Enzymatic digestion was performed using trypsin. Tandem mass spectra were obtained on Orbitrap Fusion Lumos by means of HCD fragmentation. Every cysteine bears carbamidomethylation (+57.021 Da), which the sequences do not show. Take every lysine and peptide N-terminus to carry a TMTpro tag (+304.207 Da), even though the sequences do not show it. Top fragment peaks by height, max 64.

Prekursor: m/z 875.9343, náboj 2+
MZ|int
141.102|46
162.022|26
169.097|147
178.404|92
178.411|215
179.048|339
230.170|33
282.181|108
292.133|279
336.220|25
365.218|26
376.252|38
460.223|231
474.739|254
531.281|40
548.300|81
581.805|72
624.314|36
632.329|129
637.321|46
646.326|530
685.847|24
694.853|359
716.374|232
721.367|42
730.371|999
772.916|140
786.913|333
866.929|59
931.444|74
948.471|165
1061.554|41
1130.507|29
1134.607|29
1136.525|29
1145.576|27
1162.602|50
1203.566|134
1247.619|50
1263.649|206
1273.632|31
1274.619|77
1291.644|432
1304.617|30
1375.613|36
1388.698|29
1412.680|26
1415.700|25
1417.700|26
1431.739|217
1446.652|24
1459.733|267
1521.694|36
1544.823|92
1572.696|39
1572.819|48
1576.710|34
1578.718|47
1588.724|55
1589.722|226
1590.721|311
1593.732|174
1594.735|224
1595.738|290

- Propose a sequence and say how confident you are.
  AGDREDITEPAIC, probability 0.99

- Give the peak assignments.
  y(1) = 179.048 | y(2) = 292.133 | y(4) = 460.223 | y(10) = 1203.566 | y(12) = 1375.613 | b(1) = 376.252 | b(3) = 548.300 | b(6) = 948.471 | b(6)^2+ = 474.739 | b(7) = 1061.554 | b(7)^2+ = 531.281 | b(8) = 1162.602 | b(8)^2+ = 581.805 | b(9) = 1291.644 | b(9)^2+ = 646.326 | b(10) = 1388.698 | b(10)^2+ = 694.853 | b(11) = 1459.733 | b(11)^2+ = 730.371 | b(12) = 1572.819 | b(12)^2+ = 786.913 | b(6)-NH3 = 931.444 | b(8)-NH3 = 1145.576 | b(9)-H2O = 1273.632 | b(9)-NH3 = 1274.619 | b(9)-H2O^2+ = 637.321 | b(10)-H2O^2+ = 685.847 | b(11)-H2O^2+ = 721.367 | a(8) = 1134.607 | a(9) = 1263.649 | a(11) = 1431.739 | a(12) = 1544.823 | parent-H2O^2+ = 866.929 | internal PA-CO = 141.102 | internal PA = 169.097 | internal PAI = 282.181

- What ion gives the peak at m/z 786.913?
  The ion b(12)^2+ accounts for m/z 786.913: the first 12 residues (AGDREDITEPAI), charge 2+.

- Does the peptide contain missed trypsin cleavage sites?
  The number of missed sites is 1: after R4.

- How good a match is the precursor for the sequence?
  The calculated m/z equals 875.9337; accordingly, the error equals +0.7 ppm.

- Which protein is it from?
  Catenin beta-1 (CTNNB1, P35222), residues 454 to 466.